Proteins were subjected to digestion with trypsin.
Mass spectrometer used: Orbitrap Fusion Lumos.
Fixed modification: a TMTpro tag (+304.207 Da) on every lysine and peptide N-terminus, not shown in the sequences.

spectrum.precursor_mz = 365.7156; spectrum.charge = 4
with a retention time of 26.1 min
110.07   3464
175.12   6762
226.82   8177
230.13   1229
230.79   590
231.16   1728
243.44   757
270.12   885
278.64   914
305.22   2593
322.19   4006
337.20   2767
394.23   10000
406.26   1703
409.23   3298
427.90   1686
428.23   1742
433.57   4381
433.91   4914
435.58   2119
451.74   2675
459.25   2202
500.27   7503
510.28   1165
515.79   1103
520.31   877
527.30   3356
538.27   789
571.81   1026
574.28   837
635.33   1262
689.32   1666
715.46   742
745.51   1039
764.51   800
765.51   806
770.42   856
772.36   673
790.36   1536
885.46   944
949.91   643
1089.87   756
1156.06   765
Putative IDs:
1. RPDGSVNVRR (99%)
Mods: only the fixed ones
Theoretical neutral mass: 1458.8340 Da
Mass error: -0.5 ppm
Cleavages seen: 6 of 9
Peak assignments: 175.12 is y1; 231.16 is b1^2+; 305.22 is whole tag; 337.20 is b3^2+; 394.23 is y7^2+; 409.23 is b5^2+; 451.74 is y8^2+; 500.27 is y9^2+; 515.79 is b7^2+; 527.30 is y4-NH3; 770.42 is y7-NH3; 885.46 is y8-NH3